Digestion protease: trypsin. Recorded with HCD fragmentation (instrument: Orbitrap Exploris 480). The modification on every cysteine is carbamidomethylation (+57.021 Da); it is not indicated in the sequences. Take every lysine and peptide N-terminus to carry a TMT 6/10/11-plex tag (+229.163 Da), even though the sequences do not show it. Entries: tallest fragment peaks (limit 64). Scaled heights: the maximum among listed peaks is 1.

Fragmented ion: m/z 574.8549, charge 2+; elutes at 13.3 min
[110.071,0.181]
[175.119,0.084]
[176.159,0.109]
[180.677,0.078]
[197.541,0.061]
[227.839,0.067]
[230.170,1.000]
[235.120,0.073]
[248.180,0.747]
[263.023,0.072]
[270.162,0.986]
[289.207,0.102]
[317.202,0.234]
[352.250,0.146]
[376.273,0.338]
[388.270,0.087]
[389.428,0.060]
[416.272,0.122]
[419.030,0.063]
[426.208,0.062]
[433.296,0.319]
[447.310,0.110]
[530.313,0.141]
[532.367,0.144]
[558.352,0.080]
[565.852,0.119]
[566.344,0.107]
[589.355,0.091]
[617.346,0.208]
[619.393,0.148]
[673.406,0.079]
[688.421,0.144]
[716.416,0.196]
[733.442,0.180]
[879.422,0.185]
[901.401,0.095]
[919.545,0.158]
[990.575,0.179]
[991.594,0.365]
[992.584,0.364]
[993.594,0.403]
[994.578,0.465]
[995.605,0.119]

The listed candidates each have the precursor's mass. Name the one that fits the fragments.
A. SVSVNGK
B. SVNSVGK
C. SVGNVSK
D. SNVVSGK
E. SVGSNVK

The peptide is SVNSVGK (B). Matching the b and y ions to the spectrum gives 6 for A, 10 for B, 4 for C, 6 for D and 4 for E.

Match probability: 99%
Fragment matches: y1 at 376.27 | y2 at 433.30 | y3 at 532.37 | y4 at 619.39 | y5 at 733.44 | b1 at 317.20 | b2 at 416.27 | b3 at 530.31 | b4 at 617.35 | b5 at 716.42 | a1 at 289.21 | a2 at 388.27 | a4 at 589.36 | a5 at 688.42 | prec-H2O²⁺ at 565.85 | prec-NH3²⁺ at 566.34 | tag ion at 230.17